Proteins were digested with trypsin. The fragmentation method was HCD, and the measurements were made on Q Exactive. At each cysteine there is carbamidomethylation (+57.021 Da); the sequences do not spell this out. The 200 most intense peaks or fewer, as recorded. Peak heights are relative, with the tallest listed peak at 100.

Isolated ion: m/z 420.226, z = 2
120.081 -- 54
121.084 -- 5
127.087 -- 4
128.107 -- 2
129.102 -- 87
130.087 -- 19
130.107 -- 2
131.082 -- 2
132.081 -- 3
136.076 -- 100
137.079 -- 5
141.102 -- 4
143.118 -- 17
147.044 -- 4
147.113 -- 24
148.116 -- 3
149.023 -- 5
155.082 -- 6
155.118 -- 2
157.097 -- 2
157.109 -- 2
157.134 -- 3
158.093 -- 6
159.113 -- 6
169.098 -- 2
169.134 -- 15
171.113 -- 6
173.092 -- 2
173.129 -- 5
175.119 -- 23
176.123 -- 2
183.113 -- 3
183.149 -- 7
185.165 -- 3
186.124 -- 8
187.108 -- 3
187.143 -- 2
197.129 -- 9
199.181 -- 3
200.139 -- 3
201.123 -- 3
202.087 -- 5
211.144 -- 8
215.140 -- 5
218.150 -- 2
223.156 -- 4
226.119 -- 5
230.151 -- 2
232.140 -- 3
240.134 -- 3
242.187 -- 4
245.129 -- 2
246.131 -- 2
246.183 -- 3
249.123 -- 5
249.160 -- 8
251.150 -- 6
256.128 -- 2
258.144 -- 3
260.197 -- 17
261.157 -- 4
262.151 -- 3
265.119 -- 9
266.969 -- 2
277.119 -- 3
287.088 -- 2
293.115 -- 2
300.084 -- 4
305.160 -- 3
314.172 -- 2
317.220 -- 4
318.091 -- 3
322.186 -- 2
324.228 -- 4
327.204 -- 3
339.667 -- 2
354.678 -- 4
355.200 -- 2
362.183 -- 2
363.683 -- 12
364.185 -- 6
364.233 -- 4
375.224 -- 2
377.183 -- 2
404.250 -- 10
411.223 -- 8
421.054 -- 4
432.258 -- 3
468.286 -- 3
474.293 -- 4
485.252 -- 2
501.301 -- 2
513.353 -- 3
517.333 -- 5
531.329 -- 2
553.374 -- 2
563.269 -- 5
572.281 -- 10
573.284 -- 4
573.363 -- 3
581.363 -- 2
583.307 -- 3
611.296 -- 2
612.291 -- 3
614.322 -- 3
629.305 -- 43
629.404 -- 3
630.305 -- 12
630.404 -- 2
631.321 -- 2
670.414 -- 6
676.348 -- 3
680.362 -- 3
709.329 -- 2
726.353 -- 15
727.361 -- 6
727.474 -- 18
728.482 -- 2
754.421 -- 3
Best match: IPGSYFR
Certainty: 99%
Alternative assignments: none
Elemental formula: C40H58N10O10 | Theoretical neutral mass: 838.4337 Da | Order not shown by the fragments: none
Annotated peaks: Imm-F (120.081), Imm-F+i (121.084), Imm-Y (136.076), Imm-Y+i (137.079), y1-18 (157.109), y1-17 (158.093), y1 (175.119), y1+i (176.123), a2 (183.149), b2 (211.144), y2-17 (305.160), y2 (322.186), a4 (327.204), y6-18^2 (354.678), b4 (355.200), y6^2 (363.683), y6^2+i (364.185), p-18^2 (411.223), y3 (485.252), y4 (572.281), y4+i (573.284), y5-18 (611.296), y5 (629.305), y5+i (630.305), y6-17 (709.329), y6 (726.353), y6+i (727.361)